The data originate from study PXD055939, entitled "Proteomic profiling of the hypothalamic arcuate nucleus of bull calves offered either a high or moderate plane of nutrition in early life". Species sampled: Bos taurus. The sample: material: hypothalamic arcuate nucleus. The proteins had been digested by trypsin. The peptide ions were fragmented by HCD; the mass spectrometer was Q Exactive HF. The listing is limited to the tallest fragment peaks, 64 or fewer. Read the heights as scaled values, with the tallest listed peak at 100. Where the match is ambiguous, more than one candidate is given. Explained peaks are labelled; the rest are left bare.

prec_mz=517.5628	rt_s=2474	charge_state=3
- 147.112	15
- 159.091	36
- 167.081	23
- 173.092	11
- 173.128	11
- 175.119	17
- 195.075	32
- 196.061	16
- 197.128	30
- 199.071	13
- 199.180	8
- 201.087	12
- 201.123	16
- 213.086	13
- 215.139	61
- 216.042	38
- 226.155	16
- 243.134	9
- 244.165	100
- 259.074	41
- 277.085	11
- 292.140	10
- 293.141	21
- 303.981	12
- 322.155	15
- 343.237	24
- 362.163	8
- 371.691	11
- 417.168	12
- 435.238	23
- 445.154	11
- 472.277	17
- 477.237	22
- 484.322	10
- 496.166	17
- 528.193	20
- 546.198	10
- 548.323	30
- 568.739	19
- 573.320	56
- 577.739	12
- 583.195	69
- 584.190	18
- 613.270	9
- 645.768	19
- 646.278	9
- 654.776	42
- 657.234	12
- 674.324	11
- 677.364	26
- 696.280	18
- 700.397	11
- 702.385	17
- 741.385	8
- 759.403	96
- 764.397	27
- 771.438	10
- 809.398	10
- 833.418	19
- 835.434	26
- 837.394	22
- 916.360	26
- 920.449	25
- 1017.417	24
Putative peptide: not identified
Measured neutral mass: 1549.667 Da